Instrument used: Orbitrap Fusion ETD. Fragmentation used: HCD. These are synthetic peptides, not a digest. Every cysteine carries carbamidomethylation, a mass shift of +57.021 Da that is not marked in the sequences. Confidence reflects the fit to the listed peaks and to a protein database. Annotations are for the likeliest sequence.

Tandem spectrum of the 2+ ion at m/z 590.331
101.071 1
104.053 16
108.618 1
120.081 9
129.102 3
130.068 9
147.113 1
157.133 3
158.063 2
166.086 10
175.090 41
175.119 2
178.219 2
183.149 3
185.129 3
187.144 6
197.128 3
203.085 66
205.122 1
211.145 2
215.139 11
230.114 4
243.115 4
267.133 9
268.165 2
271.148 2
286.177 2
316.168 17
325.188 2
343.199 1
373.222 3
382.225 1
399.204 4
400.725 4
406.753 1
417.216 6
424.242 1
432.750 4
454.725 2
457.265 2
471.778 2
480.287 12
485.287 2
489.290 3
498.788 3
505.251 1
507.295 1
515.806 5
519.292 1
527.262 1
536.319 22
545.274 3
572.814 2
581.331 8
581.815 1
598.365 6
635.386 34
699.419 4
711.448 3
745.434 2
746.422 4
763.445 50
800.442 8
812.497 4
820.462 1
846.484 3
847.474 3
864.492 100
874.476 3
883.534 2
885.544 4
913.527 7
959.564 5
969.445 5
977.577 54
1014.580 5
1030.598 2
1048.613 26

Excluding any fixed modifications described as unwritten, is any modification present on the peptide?
No modifications to list.

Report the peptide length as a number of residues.
It has 10 residues.

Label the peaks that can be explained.
- 166.086: y1+ +F
- 267.133: y2+ +T
- 536.319: y4+ +RL
- 635.386: y5+ +V
- 763.445: y6+ +Q
- 382.225: y6++
- 864.492: y7+ +T
- 432.750: y7++
- 977.577: y8+ +L
- 489.290: y8++
- 1048.613: y9+ +A
- 203.085: b2+ +MA
- 316.168: b3+ +L
- 417.216: b4+ +T
- 545.274: b5+ +Q
- 800.442: b7+ +VR
- 400.725: b7++
- 913.527: b8+ +L
- 457.265: b8++
- 1014.580: b9+ +T
- 519.292: y4-NH3+
- 745.434: y6-H2O+
- 746.422: y6-NH3+
- 373.222: y6-H2O++
- 846.484: y7-H2O+
- 959.564: y8-H2O+
- 480.287: y8-H2O++
- 1030.598: y9-H2O+
- 515.806: y9-H2O++
- 399.204: b4-H2O+
- 527.262: b5-H2O+
- 498.788: b9-H2O++
- 175.090: a2+
- 885.544: a8+
- 581.815: precursor-NH3++
- 157.133: int(AL-CO)
- 185.129: int(AL)
- 187.144: int(LT-CO)
- 197.128: int(LT-H2O)
- 215.139: int(LT)
- 230.114: int(TQ)
- 268.165: int(ALT-H2O)
- 286.177: int(ALT)
- 325.188: int(LTQ-H2O)
- 343.199: int(LTQ)
- 485.287: int(TQVR)
- 101.071: imm(Q)
- 104.053: imm(M)
- 120.081: imm(F)
- 847.474: y7-H2O+ isotope

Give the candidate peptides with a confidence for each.
MALTQVRLTF (prob. 0.99)

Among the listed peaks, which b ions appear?
b2, b3, b4, b5, b7, b8 and b9.